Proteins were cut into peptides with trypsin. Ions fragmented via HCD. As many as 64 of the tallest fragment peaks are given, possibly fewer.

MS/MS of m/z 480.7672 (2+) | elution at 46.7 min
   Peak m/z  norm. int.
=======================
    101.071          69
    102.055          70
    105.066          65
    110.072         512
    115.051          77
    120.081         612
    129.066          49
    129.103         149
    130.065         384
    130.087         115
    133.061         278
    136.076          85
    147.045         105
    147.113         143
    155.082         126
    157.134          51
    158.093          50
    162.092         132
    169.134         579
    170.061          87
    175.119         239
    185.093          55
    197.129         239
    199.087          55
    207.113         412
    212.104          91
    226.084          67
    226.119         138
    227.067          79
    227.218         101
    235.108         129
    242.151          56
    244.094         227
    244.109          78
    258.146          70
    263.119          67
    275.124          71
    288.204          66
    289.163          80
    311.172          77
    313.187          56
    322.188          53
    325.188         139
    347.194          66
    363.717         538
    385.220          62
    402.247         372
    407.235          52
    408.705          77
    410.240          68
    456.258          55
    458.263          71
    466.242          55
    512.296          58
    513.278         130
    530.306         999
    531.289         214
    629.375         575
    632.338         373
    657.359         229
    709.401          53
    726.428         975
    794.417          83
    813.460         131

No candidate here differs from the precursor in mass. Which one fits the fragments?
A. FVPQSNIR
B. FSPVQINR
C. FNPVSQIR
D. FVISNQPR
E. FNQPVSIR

B. Matched ions (b and y): 5 for A, 10 for B, 4 for C, 3 for D and 4 for E.

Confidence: 0.99
Fragment annotation:
imm. Q 101.071
imm. F 120.081
y1-NH3 158.093
internal-PV-CO 169.134
y1 175.119
internal-SP 185.093
internal-PV 197.129
a2 207.113
b2 235.108
internal-QI 242.151
y2 289.163
internal-PVQ 325.188
y6^2+ 363.717
y3-NH3 385.220
y3 402.247
y7^2+ 407.235
y4-H2O 512.296
y4-NH3 513.278
y4 530.306
y5 629.375
y6-NH3 709.401
y6 726.428
y7 813.460